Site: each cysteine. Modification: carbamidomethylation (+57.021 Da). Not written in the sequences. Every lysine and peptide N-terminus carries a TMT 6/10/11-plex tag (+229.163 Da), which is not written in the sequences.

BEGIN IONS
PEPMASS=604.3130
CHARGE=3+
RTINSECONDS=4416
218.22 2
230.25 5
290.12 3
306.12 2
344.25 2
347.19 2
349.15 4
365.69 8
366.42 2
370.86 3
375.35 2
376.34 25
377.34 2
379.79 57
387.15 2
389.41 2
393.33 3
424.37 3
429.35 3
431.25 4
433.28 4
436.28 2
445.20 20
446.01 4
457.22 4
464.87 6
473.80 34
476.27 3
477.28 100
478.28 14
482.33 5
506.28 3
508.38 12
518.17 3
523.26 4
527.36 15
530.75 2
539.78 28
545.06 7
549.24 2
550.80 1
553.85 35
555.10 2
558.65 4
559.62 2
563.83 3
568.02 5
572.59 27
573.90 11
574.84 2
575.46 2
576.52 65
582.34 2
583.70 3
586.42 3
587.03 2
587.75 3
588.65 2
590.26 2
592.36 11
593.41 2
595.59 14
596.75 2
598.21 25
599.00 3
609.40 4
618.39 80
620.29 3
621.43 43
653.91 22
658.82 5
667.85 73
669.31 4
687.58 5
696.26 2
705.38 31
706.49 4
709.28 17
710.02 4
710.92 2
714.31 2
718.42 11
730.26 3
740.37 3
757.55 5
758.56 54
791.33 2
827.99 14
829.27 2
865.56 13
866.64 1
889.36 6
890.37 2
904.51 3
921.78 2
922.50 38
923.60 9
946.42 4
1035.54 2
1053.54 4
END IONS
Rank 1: YIDHMGCEVTK
Conf.: secure
Competing matches: none
Mods: only the fixed ones
Calculated monoisotopic mass: 1809.9159 Da
Mass error: +0.7 ppm
Share of listed intensity explained: 67%
Bonds covered: 10 of 10
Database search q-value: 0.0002
Measured neutral mass: 1809.917 Da
Peak identities:
376.34: y1
377.34: y1 13C
379.79: b4++
393.33: b1
433.28: y5++
445.20: b5++
473.80: b6++ or y10+++
477.28: y2
478.28: y2 13C
506.28: b2
527.36: y7++
553.85: b7++
576.52: y3
618.39: b8++
621.43: b3
667.85: b9++
687.58: y4-H2O
705.38: y4
706.49: y4 13C
718.42: b10++
758.56: b4
865.56: y5
866.64: y5 13C
922.50: y6
923.60: y6 13C
946.42: b6
1053.54: y7

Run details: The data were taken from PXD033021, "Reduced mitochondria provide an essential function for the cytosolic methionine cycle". The sample was taken from Paratrimastix pyriformis. Conditions of this sample: material: cells; tmt channels: differential centrifugation subcellular fractions (LOPIT). The digestion used trypsin. Recorded with CID fragmentation (instrument: Orbitrap Fusion). Fragment tolerance: 0.5 m/z.